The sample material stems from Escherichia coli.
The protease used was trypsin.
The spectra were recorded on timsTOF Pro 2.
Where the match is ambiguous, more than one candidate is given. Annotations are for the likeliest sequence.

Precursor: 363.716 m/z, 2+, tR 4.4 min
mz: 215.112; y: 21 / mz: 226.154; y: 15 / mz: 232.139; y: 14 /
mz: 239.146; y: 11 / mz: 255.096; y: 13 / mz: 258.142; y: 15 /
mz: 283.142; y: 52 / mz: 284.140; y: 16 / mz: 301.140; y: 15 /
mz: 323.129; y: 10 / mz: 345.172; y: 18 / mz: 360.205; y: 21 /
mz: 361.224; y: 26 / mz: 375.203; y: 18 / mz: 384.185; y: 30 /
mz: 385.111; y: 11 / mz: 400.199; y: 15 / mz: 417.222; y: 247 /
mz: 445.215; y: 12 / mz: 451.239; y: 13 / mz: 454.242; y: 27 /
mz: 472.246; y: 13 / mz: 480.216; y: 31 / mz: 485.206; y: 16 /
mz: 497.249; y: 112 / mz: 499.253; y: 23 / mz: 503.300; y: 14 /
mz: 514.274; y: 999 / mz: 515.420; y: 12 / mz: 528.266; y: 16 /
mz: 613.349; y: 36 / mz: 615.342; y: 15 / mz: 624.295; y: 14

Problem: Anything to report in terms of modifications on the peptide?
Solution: No reportable modification.

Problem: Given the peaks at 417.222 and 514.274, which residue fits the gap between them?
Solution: The match is proline (P): gap 97.052, residue mass 97.053.

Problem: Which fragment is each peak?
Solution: {"y2 +GR": 232.14, "y3 +Q": 360.21, "y4 +G": 417.22, "y5 +P": 514.27, "y6 +V": 613.35, "y2-NH3": 215.11, "y4-NH3": 400.20, "y5-NH3": 497.25, "PGQ internal": 283.14}

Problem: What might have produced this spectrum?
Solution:
#1 IVPGQGR (99%)

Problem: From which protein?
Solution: UDP-N-acetylmuramate--L-alanyl-gamma-D-glutamyl-meso-2,6-diaminoheptandioate ligase (mpl, P37773), residues 210 to 216.

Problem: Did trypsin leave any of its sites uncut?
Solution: Missed sites: 0.